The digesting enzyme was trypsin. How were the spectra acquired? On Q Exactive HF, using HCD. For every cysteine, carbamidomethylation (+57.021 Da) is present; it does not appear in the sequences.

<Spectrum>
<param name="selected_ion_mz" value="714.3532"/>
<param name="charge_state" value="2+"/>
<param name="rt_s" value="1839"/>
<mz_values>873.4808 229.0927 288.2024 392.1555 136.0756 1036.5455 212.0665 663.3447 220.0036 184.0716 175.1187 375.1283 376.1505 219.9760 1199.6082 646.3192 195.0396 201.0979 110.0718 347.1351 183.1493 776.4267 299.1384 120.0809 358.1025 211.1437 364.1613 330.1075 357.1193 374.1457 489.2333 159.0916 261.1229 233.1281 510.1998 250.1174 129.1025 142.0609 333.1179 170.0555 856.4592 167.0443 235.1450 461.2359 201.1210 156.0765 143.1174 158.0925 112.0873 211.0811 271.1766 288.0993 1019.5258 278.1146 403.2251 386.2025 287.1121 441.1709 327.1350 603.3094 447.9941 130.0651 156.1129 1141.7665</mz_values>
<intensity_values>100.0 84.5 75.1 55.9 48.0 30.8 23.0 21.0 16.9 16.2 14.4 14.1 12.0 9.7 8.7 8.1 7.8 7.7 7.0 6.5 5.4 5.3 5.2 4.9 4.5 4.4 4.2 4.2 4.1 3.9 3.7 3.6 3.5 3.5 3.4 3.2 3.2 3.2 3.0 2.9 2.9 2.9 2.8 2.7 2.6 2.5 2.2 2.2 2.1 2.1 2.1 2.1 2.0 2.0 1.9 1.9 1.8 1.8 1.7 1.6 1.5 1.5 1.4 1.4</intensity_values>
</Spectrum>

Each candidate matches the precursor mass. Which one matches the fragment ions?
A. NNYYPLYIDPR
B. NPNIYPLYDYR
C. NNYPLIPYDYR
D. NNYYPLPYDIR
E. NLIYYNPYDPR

D.

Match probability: 0.99
Matched peaks: 175.1187 = y1, 288.2024 = y2, 403.2251 = y3, 663.3447 = y5, 776.4267 = y6, 873.4808 = y7, 1036.5455 = y8, 1199.6082 = y9, 229.0927 = b2, 392.1555 = b3, 158.0925 = y1-NH3, 271.1766 = y2-NH3, 386.2025 = y3-NH3, 646.3192 = y5-NH3, 856.4592 = y7-NH3, 1019.5258 = y8-NH3, 211.0811 = b2-H2O, 212.0665 = b2-NH3, 374.1457 = b3-H2O, 375.1283 = b3-NH3, 201.0979 = a2, 364.1613 = a3, 183.1493 = int. PL-CO, 211.1437 = int. PL, 233.1281 = int. YP-CO, 250.1174 = int. NY-CO, 261.1229 = int. YP, 278.1146 = int. NY, 299.1384 = int. YY-CO, 327.1350 = int. YY, 376.1505 = int. PYD, 489.2333 = int. LPYD, 112.0873 = imm R-NH3, 136.0756 = imm Y